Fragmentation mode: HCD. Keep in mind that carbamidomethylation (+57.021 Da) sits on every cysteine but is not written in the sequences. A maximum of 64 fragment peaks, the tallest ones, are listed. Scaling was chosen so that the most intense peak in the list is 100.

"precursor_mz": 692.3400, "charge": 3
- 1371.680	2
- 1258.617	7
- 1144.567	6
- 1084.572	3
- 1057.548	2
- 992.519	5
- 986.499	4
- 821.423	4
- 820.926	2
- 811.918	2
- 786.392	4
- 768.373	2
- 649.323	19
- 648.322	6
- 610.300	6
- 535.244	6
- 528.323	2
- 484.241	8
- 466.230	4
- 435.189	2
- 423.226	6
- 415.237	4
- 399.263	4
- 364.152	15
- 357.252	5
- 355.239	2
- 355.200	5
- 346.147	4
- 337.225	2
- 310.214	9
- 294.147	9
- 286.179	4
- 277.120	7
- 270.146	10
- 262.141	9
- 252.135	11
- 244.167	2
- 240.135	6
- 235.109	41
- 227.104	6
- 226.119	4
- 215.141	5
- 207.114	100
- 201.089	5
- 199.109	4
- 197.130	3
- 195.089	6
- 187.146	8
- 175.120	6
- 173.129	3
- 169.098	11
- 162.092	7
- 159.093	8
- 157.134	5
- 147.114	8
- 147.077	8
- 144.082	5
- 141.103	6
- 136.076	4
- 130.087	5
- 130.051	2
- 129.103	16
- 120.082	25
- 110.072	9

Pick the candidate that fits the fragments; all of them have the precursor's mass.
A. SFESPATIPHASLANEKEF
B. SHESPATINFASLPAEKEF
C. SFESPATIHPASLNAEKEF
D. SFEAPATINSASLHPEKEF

Candidate D.

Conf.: good
Fragment annotation:
423.226,y(3)+
649.323,y(5)+
786.392,y(6)+
986.499,y(8)+
1057.548,y(9)+
1144.567,y(10)+
1258.617,y(11)+
820.926,y(15)++
235.109,b(2)+
364.152,b(3)+
435.189,b(4)+
277.120,y(2)-H2O+
535.244,y(4)-NH3+
768.373,y(6)-H2O+
811.918,y(15)-H2O++
207.114,a(2)+
141.103,AP-CO internal
169.098,AP internal
187.146,TI-CO internal
197.130,TI-H2O internal
199.109,PE-CO internal
201.089,EA internal
215.141,TI internal
227.104,PE internal
240.135,APA internal
252.135,PAT-H2O internal
270.146,PAT internal
286.179,ATI internal
355.200,PEK internal
484.241,PEKE internal
110.072,immonium H
120.082,immonium F